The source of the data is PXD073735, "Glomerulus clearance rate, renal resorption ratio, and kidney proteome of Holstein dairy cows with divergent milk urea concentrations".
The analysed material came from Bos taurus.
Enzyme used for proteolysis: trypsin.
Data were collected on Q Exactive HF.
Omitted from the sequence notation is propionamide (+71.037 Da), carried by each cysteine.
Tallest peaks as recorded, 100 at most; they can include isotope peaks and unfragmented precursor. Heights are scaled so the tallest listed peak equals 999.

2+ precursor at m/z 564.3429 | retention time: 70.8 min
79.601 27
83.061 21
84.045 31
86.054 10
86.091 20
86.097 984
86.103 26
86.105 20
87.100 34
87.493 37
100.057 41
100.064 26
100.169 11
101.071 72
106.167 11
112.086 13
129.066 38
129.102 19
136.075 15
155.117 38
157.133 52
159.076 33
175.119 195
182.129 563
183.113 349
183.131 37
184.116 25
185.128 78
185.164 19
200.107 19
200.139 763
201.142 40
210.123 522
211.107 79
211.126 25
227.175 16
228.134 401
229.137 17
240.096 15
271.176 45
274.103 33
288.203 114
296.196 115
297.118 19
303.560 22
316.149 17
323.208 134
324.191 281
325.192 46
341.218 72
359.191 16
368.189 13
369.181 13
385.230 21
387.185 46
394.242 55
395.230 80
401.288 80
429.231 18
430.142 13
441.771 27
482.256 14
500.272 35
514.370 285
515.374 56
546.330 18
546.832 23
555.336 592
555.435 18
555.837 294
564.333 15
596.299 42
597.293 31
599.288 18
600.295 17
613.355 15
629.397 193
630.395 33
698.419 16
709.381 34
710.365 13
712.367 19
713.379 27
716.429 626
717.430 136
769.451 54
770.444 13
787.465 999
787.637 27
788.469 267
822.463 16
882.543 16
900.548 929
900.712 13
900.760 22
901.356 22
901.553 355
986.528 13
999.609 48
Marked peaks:
- y7, 787.465
- L/I immonium, 86.097
- y8, 900.548
- a2, 200.139
- y6, 716.429
- precursor-H2O 2+, 555.336
- b2-H2O, 210.123
- b2, 228.134
- precursor-H2O 2+ 13C, 555.837
- y4, 514.370
- b3-NH3, 324.191
- y7 13C, 788.469
- y1, 175.119
- y5, 629.397
- y6 13C, 717.430
- b3-H2O, 323.208
- y2, 288.203
- y3, 401.288
- b4-NH3, 395.230
- b2-NH3, 211.107
- int IA, 185.128
- a1, 101.071
- b3, 341.218
- y4 13C, 515.374
- y7-H2O, 769.451
- int IA-CO, 157.133
- y9, 999.609
- b3-NH3 13C, 325.192
- int IASD, 387.185
- y2-NH3, 271.176
- b6-H2O, 596.299
- a2 13C, 201.142
- L/I immonium 13C, 87.100
- b7-H2O, 709.381
- int AS, 159.076
- int ASD, 274.103
- y5 13C, 630.395
- b6-NH3, 597.293
- Q-NH3 immonium, 84.045
- y8-H2O 2+, 441.771
- b2-H2O 13C, 211.126
- y7-H2O 2+, 385.230
- int SDLI, 429.231
- int SDL, 316.149
- b2 13C, 229.137
- int LI, 227.175
- y8-H2O, 882.543
- y6-H2O, 698.419
- b8-H2O, 822.463
- b5-NH3, 482.256
- R-NH3 immonium, 112.086
- b7-NH3, 710.365
- y7-NH3, 770.444
Candidate: QVIASDLILR (99%)
Mods: none
Molecular formula: C50H90N14O15
Mass error: +0.2 ppm
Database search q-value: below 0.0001
Organism: Bos taurus